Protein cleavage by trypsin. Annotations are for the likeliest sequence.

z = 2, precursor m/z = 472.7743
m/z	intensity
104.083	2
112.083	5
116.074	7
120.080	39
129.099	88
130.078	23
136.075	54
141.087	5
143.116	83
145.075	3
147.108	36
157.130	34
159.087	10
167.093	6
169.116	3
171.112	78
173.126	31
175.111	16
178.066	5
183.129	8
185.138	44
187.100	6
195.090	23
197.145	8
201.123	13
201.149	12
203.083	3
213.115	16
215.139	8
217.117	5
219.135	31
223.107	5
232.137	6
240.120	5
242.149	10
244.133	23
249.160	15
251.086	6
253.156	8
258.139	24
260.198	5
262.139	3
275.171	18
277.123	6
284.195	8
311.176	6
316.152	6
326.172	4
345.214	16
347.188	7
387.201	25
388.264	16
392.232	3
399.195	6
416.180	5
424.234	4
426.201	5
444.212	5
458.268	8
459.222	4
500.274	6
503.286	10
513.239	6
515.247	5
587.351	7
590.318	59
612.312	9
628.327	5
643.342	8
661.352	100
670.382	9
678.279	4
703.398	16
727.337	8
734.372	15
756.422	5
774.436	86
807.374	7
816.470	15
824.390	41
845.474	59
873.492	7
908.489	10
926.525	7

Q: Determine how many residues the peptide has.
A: Its length is 9 residues.

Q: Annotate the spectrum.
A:
* 661.352 = y6
* 774.436 = y7
* 143.116 = a2
* 171.112 = b2
* 845.474 = y8
* 590.318 = y5
* 275.171 = y2
* 503.286 = y4
* 670.382 = b7
* 284.195 = b3
* 643.342 = y6-18
* 316.152 = internal SDL
* 756.422 = y7-18
* 444.212 = internal SDLQ

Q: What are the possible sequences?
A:
#1 VALASDLQK - near certain, 99%

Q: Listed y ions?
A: y2, y4, y5, y6, y7 and y8.

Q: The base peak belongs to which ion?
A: At m/z 661.352 the ion is y6, which denotes the last 6 residues (ASDLQK), charge 1+.

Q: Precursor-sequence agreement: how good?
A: Computed m/z 472.7742, giving +0.2 ppm error.

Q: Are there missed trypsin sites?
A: Missed cleavages: none.